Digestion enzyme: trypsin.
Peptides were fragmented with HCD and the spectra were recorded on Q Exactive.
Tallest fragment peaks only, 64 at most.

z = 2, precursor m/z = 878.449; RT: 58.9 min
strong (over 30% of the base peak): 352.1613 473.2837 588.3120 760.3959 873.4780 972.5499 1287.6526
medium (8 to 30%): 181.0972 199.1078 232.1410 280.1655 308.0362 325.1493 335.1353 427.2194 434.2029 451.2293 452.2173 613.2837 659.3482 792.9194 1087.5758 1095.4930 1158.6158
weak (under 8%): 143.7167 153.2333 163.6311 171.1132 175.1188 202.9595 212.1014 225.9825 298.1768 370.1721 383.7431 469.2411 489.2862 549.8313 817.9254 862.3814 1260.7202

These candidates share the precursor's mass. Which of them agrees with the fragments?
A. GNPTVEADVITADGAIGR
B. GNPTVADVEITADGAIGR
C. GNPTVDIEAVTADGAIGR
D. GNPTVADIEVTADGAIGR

A.

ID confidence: 0.99
Fragment ions: {"y5": 473.2837, "y13": 1287.6526, "y9": 873.4780, "y8": 760.3959, "y6": 588.3120, "y10": 972.5499, "b4-H2O": 352.1613, "y12": 1158.6158, "y7": 659.3482, "int. PT-H2O": 181.0972, "int. PT": 199.1078, "int. PTV-H2O": 280.1655, "b5-H2O": 451.2293, "y11": 1087.5758, "int. PTVEAD": 613.2837, "y2": 232.1410, "b5-NH3": 452.2173, "int. PTVE": 427.2194, "y16(2+)": 792.9194, "b5": 469.2411, "b4": 370.1721, "int. IG": 171.1132, "int. PTV": 298.1768, "y1": 175.1188, "int. NP": 212.1014}